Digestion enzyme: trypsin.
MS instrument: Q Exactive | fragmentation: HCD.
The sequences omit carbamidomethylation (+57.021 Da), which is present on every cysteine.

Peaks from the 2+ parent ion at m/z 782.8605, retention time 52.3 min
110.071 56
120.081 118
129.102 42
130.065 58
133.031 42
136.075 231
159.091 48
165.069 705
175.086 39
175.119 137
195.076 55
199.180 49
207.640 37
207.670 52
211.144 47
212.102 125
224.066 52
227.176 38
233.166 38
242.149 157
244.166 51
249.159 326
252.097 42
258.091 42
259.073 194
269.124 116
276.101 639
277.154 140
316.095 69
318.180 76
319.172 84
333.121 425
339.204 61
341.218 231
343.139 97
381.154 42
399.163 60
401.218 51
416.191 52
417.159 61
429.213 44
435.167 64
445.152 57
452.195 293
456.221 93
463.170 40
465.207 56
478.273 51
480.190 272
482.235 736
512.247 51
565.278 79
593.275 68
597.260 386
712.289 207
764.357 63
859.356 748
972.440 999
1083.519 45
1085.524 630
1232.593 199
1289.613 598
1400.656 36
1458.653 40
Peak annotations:
m/z 175.119: y1
m/z 319.172: y3
m/z 482.235: y4
m/z 597.260: y5
m/z 712.289: y6
m/z 859.356: y7
m/z 972.440: y8
m/z 1085.524: y9
m/z 1232.593: y10
m/z 1289.613: y11
m/z 276.101: b2
m/z 333.121: b3
m/z 480.190: b4
m/z 593.275: b5
m/z 465.207: y4-NH3
m/z 1400.656: y12-NH3
m/z 212.102: b2-CH4SO
m/z 258.091: b2-H2O
m/z 259.073: b2-NH3
m/z 269.124: b3-CH4SO
m/z 316.095: b3-NH3
m/z 416.191: b4-CH4SO
m/z 452.195: a4
m/z 565.278: a5
m/z 199.180: int. II-CO
m/z 227.176: int. II
m/z 318.180: int. GFI
m/z 120.081: F immonium
m/z 136.075: Y immonium
Candidate peptides:
#1 M[Oxidation]QGFIIFDDYGSR | 0.99
Precursor mass error: +2.3 ppm; Share of listed intensity explained: 71%; Backbone bonds with an ion: 10 of 12; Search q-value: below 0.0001; Precursor neutral mass: 1563.706 Da